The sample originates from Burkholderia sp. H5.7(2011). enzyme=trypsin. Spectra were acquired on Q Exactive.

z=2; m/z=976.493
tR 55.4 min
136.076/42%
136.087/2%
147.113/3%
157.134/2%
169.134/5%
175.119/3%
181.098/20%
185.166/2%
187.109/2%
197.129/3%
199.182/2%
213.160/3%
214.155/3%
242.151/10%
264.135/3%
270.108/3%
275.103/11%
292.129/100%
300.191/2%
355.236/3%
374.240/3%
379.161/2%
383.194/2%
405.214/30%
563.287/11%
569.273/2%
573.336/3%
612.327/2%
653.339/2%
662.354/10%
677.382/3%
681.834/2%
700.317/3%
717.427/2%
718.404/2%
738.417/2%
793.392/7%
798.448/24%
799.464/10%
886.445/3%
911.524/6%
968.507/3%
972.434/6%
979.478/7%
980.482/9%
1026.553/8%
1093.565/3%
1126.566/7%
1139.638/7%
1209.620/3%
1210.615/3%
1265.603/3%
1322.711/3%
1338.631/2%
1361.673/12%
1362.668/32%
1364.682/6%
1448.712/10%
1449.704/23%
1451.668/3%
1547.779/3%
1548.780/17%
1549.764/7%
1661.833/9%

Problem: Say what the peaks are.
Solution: 292.129 -> b2, 136.076 -> imm(Y), 405.214 -> b3, 1361.673 -> y12, 563.287 -> y5, 275.103 -> b2-NH3, 242.151 -> int(QI), 662.354 -> y6, 793.392 -> y7, 979.478 -> y8, 264.135 -> a2, 147.113 -> y1, 886.445 -> y16-NH3++, 214.155 -> int(QI-CO), 700.317 -> int(PGDIWM), 213.160 -> int(IV), 1547.779 -> y14, 270.108 -> int(PGD), 569.273 -> int(PGDIW), 383.194 -> int(PGDI), 187.109 -> int(VS), 300.191 -> int(IVS), 185.166 -> int(IV-CO)

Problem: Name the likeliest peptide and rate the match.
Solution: YQIVSPGDIWMVGDLMK
Match probability: 99%

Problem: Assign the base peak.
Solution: The signal at m/z 292.129 is annotated b2: the first 2 residues (YQ), charge 1+.